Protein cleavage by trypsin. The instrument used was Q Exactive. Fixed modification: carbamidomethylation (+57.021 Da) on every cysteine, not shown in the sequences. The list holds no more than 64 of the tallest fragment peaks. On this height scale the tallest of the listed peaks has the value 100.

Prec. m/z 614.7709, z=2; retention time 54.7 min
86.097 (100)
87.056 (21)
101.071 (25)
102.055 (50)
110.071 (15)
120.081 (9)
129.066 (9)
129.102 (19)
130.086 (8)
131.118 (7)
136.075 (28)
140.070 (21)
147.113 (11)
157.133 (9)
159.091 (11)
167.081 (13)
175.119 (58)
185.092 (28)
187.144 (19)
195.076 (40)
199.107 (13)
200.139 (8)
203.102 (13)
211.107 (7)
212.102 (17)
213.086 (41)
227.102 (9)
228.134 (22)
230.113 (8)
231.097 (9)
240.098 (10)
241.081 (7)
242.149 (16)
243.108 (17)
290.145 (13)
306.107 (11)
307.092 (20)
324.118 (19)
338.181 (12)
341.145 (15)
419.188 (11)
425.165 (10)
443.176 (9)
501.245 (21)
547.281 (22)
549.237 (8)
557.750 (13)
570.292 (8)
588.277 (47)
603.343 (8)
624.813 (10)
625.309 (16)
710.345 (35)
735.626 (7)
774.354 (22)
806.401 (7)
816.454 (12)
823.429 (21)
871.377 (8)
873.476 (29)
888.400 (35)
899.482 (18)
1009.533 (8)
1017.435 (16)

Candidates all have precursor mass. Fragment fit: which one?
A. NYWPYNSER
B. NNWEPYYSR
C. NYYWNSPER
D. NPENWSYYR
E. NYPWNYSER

Answer D: NPENWSYYR.

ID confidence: confident
Ions assigned: 175.119 y(1) | 338.181 y(2) | 501.245 y(3) | 588.277 y(4) | 774.354 y(5) | 888.400 y(6) | 1017.435 y(7) | 557.750 y(8)^2 | 212.102 b(2) | 341.145 b(3) | 871.377 y(6)-NH3 | 549.237 y(8)-NH3^2 | 195.076 b(2)-NH3 | 324.118 b(3)-NH3 | 87.056 a(1) | 102.055 imm E | 136.075 imm Y | 159.091 imm W
Probably mixed in: ETETLQESVLYKEDR, charge 3, m/z 613.97; its peaks: 231.097 b(2) | 290.145 y(2) | 419.188 y(3) | 547.281 y(4) | 710.345 y(5) | 823.429 y(6) | 1009.533 y(8)